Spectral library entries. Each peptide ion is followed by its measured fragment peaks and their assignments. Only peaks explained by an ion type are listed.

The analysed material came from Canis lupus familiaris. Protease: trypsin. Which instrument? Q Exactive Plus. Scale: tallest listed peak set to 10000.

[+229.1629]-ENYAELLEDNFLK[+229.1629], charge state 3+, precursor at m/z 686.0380
102.055   1328 <E immonium>, 120.081   10000 <F immonium>, 136.076   4623 <Y immonium>, 230.170   6012 <whole tag>, 359.213   751 <b1>
376.276   8349 <y1>, 473.256   907 <b2>, 489.360   4340 <y2>, 636.317   2160 <b3>, 636.428   1531 <y3>
707.358   1840 <b4>, 750.476   993 <y4>, 865.502   1019 <y5>, 949.483   4057 <b6>, 1062.569   550 <b7>
Assignment confidence: 99%

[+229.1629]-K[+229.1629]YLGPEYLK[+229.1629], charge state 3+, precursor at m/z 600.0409
102.055   625 <E immonium>, 136.076   2527 <Y immonium>, 230.170   10000 <whole tag>, 294.218   712 <b1^2+>, 375.750   1367 <b2^2+>
376.277   4294 <y1>, 432.291   1613 <b3^2+>, 460.802   1058 <b4^2+>, 489.362   1445 <y2>, 573.850   1391 <b6^2+>
652.425   872 <y3>, 655.384   471 <b7^2+>, 878.520   531 <y5>, 935.545   1271 <y6>
Assignment confidence: 99%

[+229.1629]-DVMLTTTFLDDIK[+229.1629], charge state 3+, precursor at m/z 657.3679
104.053   356 <M immonium>, 120.081   10000 <F immonium>, 201.123   446 <internal LD-CO>, 229.117   346 <internal LD>, 230.170   3696 <whole tag>
345.196   566 <b1>, 376.275   5186 <y1>, 416.270   338 <a2>, 444.264   1190 <b2>, 489.360   2622 <y2>
575.306   3374 <b3>, 586.380   549 <y3-H2O>, 604.386   1492 <y3>, 688.388   2443 <b4>, 719.411   2739 <y4>
771.420   442 <b5-H2O>, 789.437   1230 <b5>, 832.499   1219 <y5>, 872.471   797 <b6-H2O>, 890.480   330 <b6>
973.520   1115 <b7-H2O>, 979.566   376 <y6>, 991.527   448 <b7>
Assignment confidence: 99%

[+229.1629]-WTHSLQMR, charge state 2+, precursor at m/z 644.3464
101.071   865 <Q immonium>, 110.071   5128 <H immonium>, 112.087   692 <R-NH3 immonium>, 158.092   1259 <y1-NH3>, 175.119   3947 <y1>
230.170   10000 <whole tag>, 289.133   383 <y2-NH3>, 306.161   459 <y2>, 362.192   1060 <b4-H2O^2+>, 371.197   1634 <b4^2+>
388.254   985 <a1>, 416.250   1400 <b1>, 427.741   459 <b5^2+>, 491.769   1073 <b6^2+>, 517.297   962 <b2>
547.303   400 <y4>, 635.334   584 <precursor-H2O^2+>, 635.839   871 <precursor-H2O^2+ iso1>, 654.356   473 <b3>, 741.387   852 <b4>
771.391   1015 <y6>, 854.466   427 <b5>, 872.439   1639 <y7>, 982.526   398 <b6>
Assignment confidence: 99%

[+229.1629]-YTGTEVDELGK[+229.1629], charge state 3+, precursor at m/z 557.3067
102.055   2192 <E immonium>, 136.076   2435 <Y immonium>, 215.102   688 <internal VD>, 217.082   641 <internal DE-CO>, 230.170   6157 <whole tag>
245.077   1266 <internal DE>, 376.276   4033 <y1>, 393.232   946 <b1>, 415.286   480 <y2-H2O>, 433.297   10000 <y2>
494.280   581 <b2>, 546.382   2356 <y3>, 551.301   790 <b3>, 634.341   1098 <b4-H2O>, 652.347   1276 <b4>
657.410   314 <y4-H2O>, 675.426   484 <y4>, 753.396   951 <a5>, 763.378   446 <b5-H2O>, 781.393   4287 <b5>
790.453   821 <y5>, 880.459   692 <b6>, 995.490   1709 <b7>, 1124.532   1013 <b8>
Assignment confidence: 99%